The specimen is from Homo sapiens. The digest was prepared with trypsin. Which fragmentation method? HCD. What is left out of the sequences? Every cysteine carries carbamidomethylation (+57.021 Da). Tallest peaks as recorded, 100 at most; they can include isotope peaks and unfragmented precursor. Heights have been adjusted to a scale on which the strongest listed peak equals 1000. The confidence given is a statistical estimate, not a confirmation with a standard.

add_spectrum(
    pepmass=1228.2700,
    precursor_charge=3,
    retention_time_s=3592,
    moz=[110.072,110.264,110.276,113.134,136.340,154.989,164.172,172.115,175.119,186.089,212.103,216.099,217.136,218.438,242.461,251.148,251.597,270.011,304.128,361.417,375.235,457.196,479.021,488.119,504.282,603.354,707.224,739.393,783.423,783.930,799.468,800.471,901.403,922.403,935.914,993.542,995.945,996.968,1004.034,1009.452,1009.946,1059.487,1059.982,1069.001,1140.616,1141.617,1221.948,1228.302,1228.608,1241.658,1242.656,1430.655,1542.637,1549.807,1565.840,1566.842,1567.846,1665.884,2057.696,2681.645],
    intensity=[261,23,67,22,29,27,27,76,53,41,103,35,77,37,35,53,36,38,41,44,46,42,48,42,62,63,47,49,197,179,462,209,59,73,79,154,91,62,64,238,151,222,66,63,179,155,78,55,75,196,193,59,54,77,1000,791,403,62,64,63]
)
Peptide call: MLDSGADYLHLDVMDGHFVPNITFGHPVVESLR as its M+1 isotope (high)
Molecular formula: C165H249N43O49S2; Monoisotopic mass: 3680.7756 Da; Cleavages seen: 12 of 32; Order not shown by the fragments: M1-V13, M14-H17, P20-I22, G25-H26, P27-V28, S31-L32
Fragment matches:
* 110.072 = H immonium
* 175.119 = y1
* 212.103 = PN internal
* 216.099 = SGA internal
* 217.136 = a2
* 251.148 = LH internal
* 375.235 = y3
* 504.282 = y4
* 603.354 = y5
* 783.423 = y14 2+
* 783.930 = y14 2+ isotope
* 799.468 = y7
* 800.471 = y7 isotope
* 935.914 = b17 2+
* 993.542 = y9
* 1009.452 = b18 2+
* 1009.946 = b18 2+ isotope
* 1140.616 = y10
* 1141.617 = y10 isotope
* 1221.948 = parent-H2O 3+
* 1241.658 = y11
* 1242.656 = y11 isotope
* 1430.655 = b13
* 1565.840 = y14
* 1566.842 = y14 isotope
* 1567.846 = y14 2nd isotope